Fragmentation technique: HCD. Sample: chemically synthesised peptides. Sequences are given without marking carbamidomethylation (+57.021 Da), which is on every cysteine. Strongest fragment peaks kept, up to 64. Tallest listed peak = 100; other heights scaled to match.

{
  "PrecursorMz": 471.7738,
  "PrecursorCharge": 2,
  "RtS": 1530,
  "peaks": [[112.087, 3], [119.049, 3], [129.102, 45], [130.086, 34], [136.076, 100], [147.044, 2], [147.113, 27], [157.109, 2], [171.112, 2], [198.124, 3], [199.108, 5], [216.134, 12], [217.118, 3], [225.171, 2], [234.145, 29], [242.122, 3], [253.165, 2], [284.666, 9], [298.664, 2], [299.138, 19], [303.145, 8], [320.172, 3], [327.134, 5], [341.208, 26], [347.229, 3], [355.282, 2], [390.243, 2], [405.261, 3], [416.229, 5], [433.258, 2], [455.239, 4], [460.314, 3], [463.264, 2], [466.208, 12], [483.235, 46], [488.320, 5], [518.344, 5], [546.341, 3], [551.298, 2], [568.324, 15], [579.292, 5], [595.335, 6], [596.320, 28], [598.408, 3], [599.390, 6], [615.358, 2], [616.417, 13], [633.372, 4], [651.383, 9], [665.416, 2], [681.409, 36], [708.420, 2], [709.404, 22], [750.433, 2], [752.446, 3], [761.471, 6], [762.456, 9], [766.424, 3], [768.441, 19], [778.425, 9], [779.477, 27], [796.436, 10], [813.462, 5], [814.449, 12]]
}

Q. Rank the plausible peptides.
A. YYRLLSK, probability 0.99

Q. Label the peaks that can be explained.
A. 136.076 = Y immonium, 483.235 = b3, 129.102 = y1-H2O, 681.409 = a5, 130.086 = y1-NH3, 234.145 = y2, 596.320 = b4, 147.113 = y1, 779.477 = y6, 709.404 = b5, 768.441 = a6, 299.138 = a2, 568.324 = a4, 616.417 = y5, 216.134 = y2-H2O, 466.208 = b3-NH3, 796.436 = b6, 762.456 = y6-NH3, 778.425 = b6-H2O, 761.471 = y6-H2O, 599.390 = y5-NH3, 327.134 = b2, 579.292 = b4-NH3, 455.239 = a3, 546.341 = YRLL internal, 347.229 = y3, 320.172 = YR internal, 598.408 = y5-H2O, 217.118 = y2-NH3, 460.314 = y4, 112.087 = R-NH3 immonium, 390.243 = y6++, 433.258 = YRL internal, 463.264 = parent-NH3++, 298.664 = b4++

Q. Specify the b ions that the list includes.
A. b2, b3, b4, b5 and b6.

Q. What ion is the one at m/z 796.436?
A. The ion b6 gives the peak at m/z 796.436; it corresponds to the first 6 residues (YYRLLS), charge 1+.

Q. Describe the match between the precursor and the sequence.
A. The calculated m/z is 471.7740, so the error is -0.4 ppm.